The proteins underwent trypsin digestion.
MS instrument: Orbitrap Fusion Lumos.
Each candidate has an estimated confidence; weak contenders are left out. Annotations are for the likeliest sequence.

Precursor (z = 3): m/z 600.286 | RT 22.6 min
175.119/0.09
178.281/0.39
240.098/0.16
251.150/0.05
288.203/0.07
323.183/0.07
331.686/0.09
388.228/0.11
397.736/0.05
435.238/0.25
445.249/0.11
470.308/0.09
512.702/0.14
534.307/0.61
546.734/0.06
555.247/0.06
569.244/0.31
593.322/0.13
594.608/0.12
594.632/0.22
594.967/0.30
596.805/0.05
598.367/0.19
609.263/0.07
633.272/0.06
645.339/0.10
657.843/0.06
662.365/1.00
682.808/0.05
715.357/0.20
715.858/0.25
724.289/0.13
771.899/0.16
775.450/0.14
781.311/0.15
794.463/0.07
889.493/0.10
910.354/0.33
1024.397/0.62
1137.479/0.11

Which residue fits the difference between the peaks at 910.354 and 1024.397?
The gap amounts to 114.043; the matching residue is asparagine (N) at residue mass 114.043.

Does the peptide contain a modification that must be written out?
Yes. On the peptide: oxidation on M13.

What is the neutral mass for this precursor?
The expression (m/z − 1.00728) × 3 evaluates to 1797.836 Da.

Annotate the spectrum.
ion	m/z
y1 +R	175.119
y2 +I	288.203
y3 +M[Oxidation]	435.238
y4 +V	534.307
y5 +Q	662.365
y5++	331.686
y6 +I	775.450
y6++	388.228
y7 +N	889.493
y7++	445.249
b2 +LH	251.150
b5 +DQD	609.263
b6 +D	724.289
b7 +G	781.311
b8 +E	910.354
b9 +N	1024.397
b9++	512.702
b10 +I	1137.479
b10++	569.244
b11++ +Q	633.272
b12++ +V	682.808
y4-CH4SO	470.308
y5-CH4SO	598.367
y5-NH3	645.339
precursor-NH3+++	594.608

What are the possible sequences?
LHDQDDGENIQVM[Oxidation]IR
Confidence in the match: 99%

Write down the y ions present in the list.
y1, y2, y3, y4, y5, y6 and y7.

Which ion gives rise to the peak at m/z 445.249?
For m/z 445.249, the assignment is y7++: the last 7 residues (NIQVMIR), charge 2+.

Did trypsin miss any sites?
No missed cleavages.

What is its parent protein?
RNA polymerase sigma-D factor (sigD, P10726), residues 161 to 175.